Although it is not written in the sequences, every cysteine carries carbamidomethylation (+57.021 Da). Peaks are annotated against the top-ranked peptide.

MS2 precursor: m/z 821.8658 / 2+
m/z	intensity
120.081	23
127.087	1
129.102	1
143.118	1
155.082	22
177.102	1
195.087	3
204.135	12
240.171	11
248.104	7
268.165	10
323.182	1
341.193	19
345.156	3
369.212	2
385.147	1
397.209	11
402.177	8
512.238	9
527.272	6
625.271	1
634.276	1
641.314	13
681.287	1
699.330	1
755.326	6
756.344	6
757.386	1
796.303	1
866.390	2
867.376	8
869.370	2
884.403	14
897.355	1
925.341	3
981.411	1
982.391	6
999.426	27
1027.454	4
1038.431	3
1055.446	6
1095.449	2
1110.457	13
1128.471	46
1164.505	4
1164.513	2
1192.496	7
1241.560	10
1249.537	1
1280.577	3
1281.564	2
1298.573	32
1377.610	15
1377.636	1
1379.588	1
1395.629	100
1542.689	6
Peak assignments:
mz,ion
204.14,y2+
341.19,y3+
527.27,y4+
641.31,y5+
756.34,y6+
884.40,y7+
999.43,y8+
1128.47,y9+
1241.56,y10+
1298.57,y11+
1395.63,y12+
1542.69,y13+
248.10,b2+
345.16,b3+
402.18,b4+
129.10,y1-H2O+
323.18,y3-H2O+
866.39,y7-H2O+
867.38,y7-NH3+
981.41,y8-H2O+
982.39,y8-NH3+
1110.46,y9-H2O+
1280.58,y11-H2O+
1281.56,y11-NH3+
1377.61,y12-H2O+
869.37,b8-H2O+
127.09,internal-PG-CO
155.08,internal-PG
195.09,internal-HG
268.17,internal-PGI
397.21,internal-PGIE
512.24,internal-PGIED
120.08,immonium F
Proposed peptide: (+43.01)-GFPGIEDQDNWHGK 0.85
Mods: carbamylation on the N-terminus
Molecular formula: C72H99N21O24
Calculated mass: 1641.7172 Da
Error: -0.1 ppm
Intensity explained: 87%
Bond coverage: 12 of 13
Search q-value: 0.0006
Precursor neutral mass: 1641.717 Da
Order not fixed by the main ion series: G13-K14

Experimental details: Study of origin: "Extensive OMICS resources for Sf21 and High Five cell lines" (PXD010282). Species in the dataset: Spodoptera frugiperda and Trichoplusia ni. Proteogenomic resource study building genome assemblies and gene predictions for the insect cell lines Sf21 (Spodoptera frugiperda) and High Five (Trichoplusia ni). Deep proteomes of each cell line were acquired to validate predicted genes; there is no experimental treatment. Sample conditions: strain: High Five; material: cells; extract: tryptic peptides, high pH reversed-phase prefractionated; method: MaxQuant Andromeda peak list, HCD FTMS. Digested with trypsin. Fragments with a clear isotope pattern were recalculated as singly charged ions.